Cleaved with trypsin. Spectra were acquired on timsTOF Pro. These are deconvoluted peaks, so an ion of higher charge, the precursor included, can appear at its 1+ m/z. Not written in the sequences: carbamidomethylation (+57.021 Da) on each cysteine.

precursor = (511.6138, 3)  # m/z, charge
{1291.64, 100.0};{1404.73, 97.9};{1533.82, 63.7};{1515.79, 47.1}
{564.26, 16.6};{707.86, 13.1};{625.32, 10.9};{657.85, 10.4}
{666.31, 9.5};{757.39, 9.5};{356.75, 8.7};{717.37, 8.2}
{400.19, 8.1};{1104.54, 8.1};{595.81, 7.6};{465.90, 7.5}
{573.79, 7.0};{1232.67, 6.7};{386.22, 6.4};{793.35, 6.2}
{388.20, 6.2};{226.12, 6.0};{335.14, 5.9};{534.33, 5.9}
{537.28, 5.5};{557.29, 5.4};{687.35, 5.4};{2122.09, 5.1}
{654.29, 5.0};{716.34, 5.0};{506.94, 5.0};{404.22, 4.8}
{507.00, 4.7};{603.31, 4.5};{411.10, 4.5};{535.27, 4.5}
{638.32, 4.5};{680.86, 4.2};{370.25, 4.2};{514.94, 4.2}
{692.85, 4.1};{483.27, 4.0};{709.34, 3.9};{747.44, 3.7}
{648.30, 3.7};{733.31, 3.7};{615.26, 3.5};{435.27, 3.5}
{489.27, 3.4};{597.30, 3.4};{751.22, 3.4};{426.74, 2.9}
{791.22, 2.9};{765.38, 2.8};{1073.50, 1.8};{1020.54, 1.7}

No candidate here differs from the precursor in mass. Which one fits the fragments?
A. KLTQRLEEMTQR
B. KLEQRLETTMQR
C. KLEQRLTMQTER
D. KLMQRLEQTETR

The answer is A. In terms of matched b and y ions, the counts are 7 for A, 3 for B, 3 for C and 2 for D.

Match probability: 0.98
Annotation:
y3: 404.22
y4: 535.27
y6: 793.35
y9++: 595.81
y10: 1291.64
y11: 1404.73
b7++: 435.27
y3-H2O: 386.22
b7-NH3++: 426.74